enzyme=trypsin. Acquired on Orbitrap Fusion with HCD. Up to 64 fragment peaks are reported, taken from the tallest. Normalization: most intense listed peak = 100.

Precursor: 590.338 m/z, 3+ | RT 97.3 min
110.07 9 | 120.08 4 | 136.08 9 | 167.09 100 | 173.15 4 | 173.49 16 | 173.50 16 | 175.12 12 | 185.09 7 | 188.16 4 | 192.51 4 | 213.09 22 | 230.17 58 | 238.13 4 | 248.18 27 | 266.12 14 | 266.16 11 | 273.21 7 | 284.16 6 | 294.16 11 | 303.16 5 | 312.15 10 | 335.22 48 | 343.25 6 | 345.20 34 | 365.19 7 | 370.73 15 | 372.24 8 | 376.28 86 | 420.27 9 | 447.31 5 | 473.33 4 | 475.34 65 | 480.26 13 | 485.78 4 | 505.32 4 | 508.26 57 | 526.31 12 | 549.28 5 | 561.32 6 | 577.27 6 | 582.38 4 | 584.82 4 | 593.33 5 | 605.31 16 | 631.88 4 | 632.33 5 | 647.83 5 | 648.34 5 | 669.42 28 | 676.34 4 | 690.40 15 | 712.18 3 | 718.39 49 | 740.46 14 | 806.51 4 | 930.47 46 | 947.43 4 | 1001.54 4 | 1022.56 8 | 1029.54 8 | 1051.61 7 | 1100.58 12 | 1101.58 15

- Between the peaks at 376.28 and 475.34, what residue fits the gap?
  The observed gap, 99.06, agrees with the residue mass of valine (V), 99.07.

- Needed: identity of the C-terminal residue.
  Lysine (K)

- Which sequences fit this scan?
  [TMT6plex]-DYPLPDVAH[Carbamidomethyl]VK[TMT6plex] [90%]

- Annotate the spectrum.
  - y1+, 376.28
- y2+, 475.34
- y3+, 669.42
- y3++, 335.22
- y4+, 740.46
- y4++, 370.73
- y5++, 420.27
- y7+, 1051.61
- y7++, 526.31
- b1+, 345.20
- b2+, 508.26
- b3+, 605.31
- b4+, 718.39
- b6+, 930.47
- b7+, 1029.54
- b8+, 1100.58
- b9++, 647.83
- a2+, 480.26
- a4+, 690.40
- a7+, 1001.54
- internal PD-CO, 185.09
- internal PD, 213.09
- internal AH[Carbamidomethyl]-CO, 238.13
- internal AH[Carbamidomethyl], 266.12
- internal H[Carbamidomethyl]V-CO, 266.16
- internal H[Carbamidomethyl]V, 294.16
- internal PDV, 312.15
- internal VAH[Carbamidomethyl], 365.19
- internal PDVAH[Carbamidomethyl], 577.27
- internal PLPDVA, 593.33
- internal PDVAH[Carbamidomethyl]V, 676.34
- imm. H, 110.07
- imm. Y, 136.08
- intact tag, 230.17
- b9++ M+1, 648.34
- b8+ M+1, 1101.58

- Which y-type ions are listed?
  y1, y2, y3, y4, y5 and y7.

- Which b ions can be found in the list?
  b1, b2, b3, b4, b6, b7, b8 and b9.

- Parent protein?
  Cytochrome c oxidase subunit 4 isoform 1, mitochondrial (COX4I1, Q95283), residues 43 to 53 (not unique: other genes encoding it, 5).

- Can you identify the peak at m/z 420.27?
  That peak, m/z 420.27, is y5++: the last 5 residues (VAHVK), charge 2+.